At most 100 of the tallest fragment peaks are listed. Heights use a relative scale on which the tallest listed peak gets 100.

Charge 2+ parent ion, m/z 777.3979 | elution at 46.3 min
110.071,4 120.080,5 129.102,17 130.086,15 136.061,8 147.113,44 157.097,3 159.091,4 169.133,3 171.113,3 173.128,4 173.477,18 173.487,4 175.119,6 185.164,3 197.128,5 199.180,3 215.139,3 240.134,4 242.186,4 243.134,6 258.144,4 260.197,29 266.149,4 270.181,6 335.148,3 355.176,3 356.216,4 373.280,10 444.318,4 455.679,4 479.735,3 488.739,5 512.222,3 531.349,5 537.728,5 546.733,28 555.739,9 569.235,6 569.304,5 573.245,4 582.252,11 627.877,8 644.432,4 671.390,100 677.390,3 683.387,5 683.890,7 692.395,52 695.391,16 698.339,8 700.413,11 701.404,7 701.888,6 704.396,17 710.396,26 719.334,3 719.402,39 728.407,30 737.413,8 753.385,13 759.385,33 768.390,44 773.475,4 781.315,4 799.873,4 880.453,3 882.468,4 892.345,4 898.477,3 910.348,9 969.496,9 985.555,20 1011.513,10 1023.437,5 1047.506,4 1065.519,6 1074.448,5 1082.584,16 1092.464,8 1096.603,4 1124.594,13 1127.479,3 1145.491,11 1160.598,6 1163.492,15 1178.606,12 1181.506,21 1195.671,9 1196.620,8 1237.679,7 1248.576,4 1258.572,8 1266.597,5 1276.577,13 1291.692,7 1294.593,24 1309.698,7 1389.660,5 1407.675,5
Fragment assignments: 129.10 -> y1-H2O, 130.09 -> y1-NH3, 147.11 -> y1, 242.19 -> y2-H2O, 260.20 -> y2, 373.28 -> y3, 444.32 -> y4, 531.35 -> y5, 627.88 -> y11^2, 644.43 -> y6, 773.48 -> y7, 985.56 -> y9
Top hit: MS[+79.9663]IRPDEISALIK as its M+1 isotope [99%]
PTMs: phosphorylation on S2
Matched intensity: 16%
Protein match: ATP synthase subunit alpha (atpA, T0BNG2)
Position in protein: 1-13
Neutral mass: 1552.781 Da (M+1 peak)

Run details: Sampled organism(s): Alicyclobacillus acidoterrestris. The study asks how the juice-spoilage bacterium Alicyclobacillus acidoterrestris responds to acid stress at the level of protein phosphorylation. Log-phase cells were moved into medium at pH 2.0, 2.5, 3.0 or 4.0 (control) for 20 or 60 minutes and analysed by quantitative phosphoproteomics. Cells ground in liquid nitrogen, lysed in urea buffer, TCA precipitated, trypsin digested, reduced and alkylated; phosphopeptides enriched; LC-MS/MS on Q Exactive HF. The sample: material: cells; medium: AAM medium. Protein cleavage by trypsin. Fragmentation by HCD; spectra measured on Q Exactive HF.